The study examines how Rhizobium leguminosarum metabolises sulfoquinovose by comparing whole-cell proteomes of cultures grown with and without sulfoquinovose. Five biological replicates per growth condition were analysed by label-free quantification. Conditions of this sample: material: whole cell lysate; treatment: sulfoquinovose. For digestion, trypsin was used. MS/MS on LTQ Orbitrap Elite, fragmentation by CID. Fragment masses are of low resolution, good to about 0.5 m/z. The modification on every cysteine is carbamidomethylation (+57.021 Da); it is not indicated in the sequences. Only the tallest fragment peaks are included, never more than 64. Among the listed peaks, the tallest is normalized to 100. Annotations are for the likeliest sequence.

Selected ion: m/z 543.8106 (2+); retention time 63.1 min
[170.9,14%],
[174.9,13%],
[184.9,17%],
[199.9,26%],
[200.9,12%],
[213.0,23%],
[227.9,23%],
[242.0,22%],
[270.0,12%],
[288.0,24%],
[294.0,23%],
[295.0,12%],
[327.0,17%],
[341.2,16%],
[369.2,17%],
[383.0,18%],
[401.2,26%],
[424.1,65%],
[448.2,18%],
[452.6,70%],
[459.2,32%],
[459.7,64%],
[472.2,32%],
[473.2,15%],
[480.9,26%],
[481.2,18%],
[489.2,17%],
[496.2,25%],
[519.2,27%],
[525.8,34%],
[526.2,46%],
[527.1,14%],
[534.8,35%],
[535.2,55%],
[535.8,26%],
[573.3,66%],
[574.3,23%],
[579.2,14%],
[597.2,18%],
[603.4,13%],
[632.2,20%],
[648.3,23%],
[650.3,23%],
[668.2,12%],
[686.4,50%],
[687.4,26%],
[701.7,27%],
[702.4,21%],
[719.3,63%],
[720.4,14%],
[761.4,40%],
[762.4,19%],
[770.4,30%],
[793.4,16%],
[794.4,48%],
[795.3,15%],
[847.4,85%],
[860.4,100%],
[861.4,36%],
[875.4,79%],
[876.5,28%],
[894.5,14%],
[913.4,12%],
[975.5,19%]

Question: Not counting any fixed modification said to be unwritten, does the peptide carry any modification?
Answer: None to report.

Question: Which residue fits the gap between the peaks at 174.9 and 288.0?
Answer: Observed difference: 113.1. Matching residue: leucine or isoleucine (L/I). Residue mass: 113.1.

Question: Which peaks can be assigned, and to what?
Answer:
174.9: y1
288.0: y2
383.0: b4-H2O
401.2: b4 or y3
472.2: y4
496.2: b5-H2O
535.2: precursor-H2O(2+)
573.3: y5
574.3: y5 13C
597.2: b6-H2O
686.4: y6
687.4: y6 13C
894.5: b9-H2O

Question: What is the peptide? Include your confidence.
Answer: EAAELTALIR, almost certain, 99%